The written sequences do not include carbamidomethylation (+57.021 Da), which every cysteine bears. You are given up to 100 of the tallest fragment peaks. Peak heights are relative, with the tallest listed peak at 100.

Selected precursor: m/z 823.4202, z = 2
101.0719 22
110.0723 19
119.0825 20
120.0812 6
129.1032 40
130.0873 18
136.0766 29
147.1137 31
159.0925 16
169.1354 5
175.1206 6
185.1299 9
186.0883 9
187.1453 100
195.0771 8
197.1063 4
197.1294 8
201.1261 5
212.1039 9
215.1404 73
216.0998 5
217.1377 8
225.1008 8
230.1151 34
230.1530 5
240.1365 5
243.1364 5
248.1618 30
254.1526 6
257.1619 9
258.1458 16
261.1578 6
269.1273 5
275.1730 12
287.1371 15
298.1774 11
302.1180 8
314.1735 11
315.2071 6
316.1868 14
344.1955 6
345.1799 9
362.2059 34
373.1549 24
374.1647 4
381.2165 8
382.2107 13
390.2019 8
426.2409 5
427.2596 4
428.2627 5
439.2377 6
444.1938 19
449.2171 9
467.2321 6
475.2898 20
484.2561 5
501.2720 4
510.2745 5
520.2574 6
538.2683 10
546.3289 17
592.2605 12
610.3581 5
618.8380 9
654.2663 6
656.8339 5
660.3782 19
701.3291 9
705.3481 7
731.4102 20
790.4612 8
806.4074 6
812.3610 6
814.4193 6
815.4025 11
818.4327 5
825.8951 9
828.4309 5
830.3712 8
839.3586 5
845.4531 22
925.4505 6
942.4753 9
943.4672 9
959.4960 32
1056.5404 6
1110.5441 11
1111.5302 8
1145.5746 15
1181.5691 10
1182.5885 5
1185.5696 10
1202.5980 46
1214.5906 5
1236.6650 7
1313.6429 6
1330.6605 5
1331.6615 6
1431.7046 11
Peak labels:
imm. Q: 101.0719
y1-H2O: 129.1032
y1-NH3: 130.0873
y1: 147.1137
imm. W: 159.0925
internal AL: 185.1299
internal QG: 186.0883
a2: 187.1453
b2-H2O: 197.1294
internal TQ-H2O: 212.1039
b2: 215.1404
internal NT: 216.0998
internal TQ: 230.1151
y2-H2O: 230.1530
y2: 248.1618
internal TQG-H2O: 269.1273
internal TQG: 287.1371
b3-H2O: 298.1774
b3: 316.1868
y3-H2O: 344.1955
y3-NH3: 345.1799
y3: 362.2059
b4-H2O: 426.2409
y4: 475.2898
b5: 501.2720
y5: 546.3289
y12-H2O++: 656.8339
y6: 660.3782
y7: 731.4102
precursor-H2O++: 814.4193
y8-NH3: 828.4309
y8: 845.4531
y9-NH3: 942.4753
y9: 959.4960
y10: 1145.5746
y11-NH3: 1185.5696
y11: 1202.5980
y12-NH3: 1313.6429
y12: 1330.6605
y12 isotope: 1331.6615
y13: 1431.7046
Suggested sequence: TLTQGWNNANALNTK
Chance of being right: 99%
Modified residues: none
Chemical formula: C70H112N22O24
Bond coverage: 13 of 14
Source protein: Mitochondrial outer membrane protein porin (POR1, P83781)
Residues: 69-83
Observed mass: 1644.826 Da
Specificity: one end was not made by the enzyme

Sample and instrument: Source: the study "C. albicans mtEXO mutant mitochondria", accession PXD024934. Origin (species): Candida albicans. Sample details: material: isolated mitochondria; extract: FASP trypsin digest. Proteolysis was carried out with trypsin. Fragment spectra were generated by HCD and measured on LTQ Orbitrap Elite.